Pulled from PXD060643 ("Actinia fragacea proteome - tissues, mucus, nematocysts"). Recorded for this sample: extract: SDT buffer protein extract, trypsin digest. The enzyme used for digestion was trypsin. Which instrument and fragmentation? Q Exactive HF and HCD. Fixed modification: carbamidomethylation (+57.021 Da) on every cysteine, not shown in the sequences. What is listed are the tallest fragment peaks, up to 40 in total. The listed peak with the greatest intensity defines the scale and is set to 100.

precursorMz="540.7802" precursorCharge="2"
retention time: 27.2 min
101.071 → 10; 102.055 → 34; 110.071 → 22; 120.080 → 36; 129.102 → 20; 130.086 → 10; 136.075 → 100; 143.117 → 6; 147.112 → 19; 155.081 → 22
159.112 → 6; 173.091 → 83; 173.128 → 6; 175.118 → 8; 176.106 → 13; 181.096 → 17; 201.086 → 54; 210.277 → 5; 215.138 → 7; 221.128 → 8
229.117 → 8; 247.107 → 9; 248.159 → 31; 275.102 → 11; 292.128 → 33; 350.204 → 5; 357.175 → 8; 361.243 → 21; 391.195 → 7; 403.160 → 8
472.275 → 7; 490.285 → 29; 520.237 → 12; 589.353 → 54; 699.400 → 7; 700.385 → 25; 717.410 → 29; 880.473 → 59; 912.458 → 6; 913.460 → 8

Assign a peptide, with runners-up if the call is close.
#1 AEYQVEITK (near certain)

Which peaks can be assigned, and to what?
136.08 = imm Y, 173.09 = a2, 880.47 = y7, 201.09 = b2, 589.35 = y5, 102.06 = imm E, 292.13 = int YQ, 248.16 = y2, 717.41 = y6, 490.29 = y4, 700.39 = y6-NH3, 361.24 = y3, 129.10 = y1-H2O, 147.11 = y1, 520.24 = int EYQV, 101.07 = imm Q, 130.09 = y1-NH3, 357.18 = int QVE, 229.12 = int VE, 699.40 = y6-H2O, 391.20 = int YQV, 215.14 = int IT, 472.28 = y4-H2O, 350.20 = y6-H2O++

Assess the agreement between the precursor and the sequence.
The calculated m/z equals 540.7822; accordingly, the error equals -3.7 ppm.

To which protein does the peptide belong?
Major antigen-like (LOC116302485, A0A6P8ILG1, Actinia tenebrosa), residues 2654 to 2662.

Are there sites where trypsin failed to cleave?
Missed cleavages: none.